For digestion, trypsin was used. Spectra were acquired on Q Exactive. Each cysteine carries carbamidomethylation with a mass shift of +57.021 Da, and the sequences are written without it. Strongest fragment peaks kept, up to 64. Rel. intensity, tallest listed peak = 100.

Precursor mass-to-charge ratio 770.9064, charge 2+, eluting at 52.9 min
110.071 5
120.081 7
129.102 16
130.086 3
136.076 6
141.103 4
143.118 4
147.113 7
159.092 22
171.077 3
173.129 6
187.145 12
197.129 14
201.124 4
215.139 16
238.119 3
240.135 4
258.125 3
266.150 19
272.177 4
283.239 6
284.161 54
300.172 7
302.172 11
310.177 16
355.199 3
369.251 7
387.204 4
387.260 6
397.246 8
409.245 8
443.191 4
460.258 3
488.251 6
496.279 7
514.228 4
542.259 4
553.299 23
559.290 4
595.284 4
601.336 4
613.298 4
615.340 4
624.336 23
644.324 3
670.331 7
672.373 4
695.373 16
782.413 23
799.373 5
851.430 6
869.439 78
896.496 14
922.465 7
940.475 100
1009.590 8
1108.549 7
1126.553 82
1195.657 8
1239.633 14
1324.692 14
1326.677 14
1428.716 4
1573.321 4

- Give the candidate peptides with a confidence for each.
  ITSLWASSAAGSVYK
ID confidence: high, 99%

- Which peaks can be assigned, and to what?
  129.10 = y1-H2O; 130.09 = y1-NH3; 136.08 = imm. Y; 147.11 = y1; 159.09 = imm. W; 173.13 = internal SL-CO; 187.15 = a2; 197.13 = b2-H2O; 201.12 = internal SL; 215.14 = b2; 258.13 = internal WA; 272.18 = internal LW-CO; 284.16 = b3-H2O; 300.17 = internal LW; 302.17 = b3; 310.18 = y2; 387.20 = internal SLW; 397.25 = b4-H2O; 409.25 = y3; 488.25 = internal TSLW; 496.28 = y4; 553.30 = y5; 601.34 = b5; 624.34 = y6; 672.37 = b6; 695.37 = y7; 782.41 = y8; 851.43 = y9-H2O; 869.44 = y9; 922.47 = y10-H2O; 940.48 = y10; 1108.55 = y11-H2O; 1126.55 = y11; 1239.63 = y12; 1326.68 = y13

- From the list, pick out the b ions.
  b2, b3, b5 and b6.

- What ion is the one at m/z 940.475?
  The peak at m/z 940.475 is the ion y10, which here means the last 10 residues (ASSAAGSVYK), charge 1+.